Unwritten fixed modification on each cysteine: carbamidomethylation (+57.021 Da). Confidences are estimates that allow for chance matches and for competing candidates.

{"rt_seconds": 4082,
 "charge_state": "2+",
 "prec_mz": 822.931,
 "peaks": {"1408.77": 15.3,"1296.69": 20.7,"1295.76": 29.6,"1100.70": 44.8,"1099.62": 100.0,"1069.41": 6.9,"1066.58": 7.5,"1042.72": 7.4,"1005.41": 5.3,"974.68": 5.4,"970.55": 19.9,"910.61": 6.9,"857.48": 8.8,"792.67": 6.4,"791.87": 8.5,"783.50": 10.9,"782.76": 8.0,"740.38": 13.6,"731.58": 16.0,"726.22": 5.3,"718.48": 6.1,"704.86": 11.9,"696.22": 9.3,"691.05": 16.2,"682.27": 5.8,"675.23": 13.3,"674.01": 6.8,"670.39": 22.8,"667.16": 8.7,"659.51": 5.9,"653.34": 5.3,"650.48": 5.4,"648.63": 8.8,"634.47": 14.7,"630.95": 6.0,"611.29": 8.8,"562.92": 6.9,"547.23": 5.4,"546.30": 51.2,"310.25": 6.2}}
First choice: LETYYKATEPVIAF
Match probability: 90%
Mods: none | Molecular formula: C79H117N15O23 | Cleavages seen: 6 of 13 | Measured neutral mass: 1643.847 Da | Order not fixed by the main ion series: L1-Y5, K6-T8, P10-V11
Fragment assignments: y5 546.30; y5 M+1 547.23; b11++ 648.63; b5-NH3 653.34; b5 670.39; y6 675.23; b12++ 704.86; b13-H2O++ 731.58; b13++ 740.38; b8 970.55; b9 1099.62; b9 M+1 1100.70; b11 1295.76; b11 M+1 1296.69; b12 1408.77

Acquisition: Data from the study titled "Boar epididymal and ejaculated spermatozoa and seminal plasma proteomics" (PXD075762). The specimen is from Sus scrofa domesticus. The enzyme used for digestion was trypsin. Instrument: LTQ Orbitrap Velos; fragmentation: CID. The fragment scans are low resolution (about ±0.5 m/z).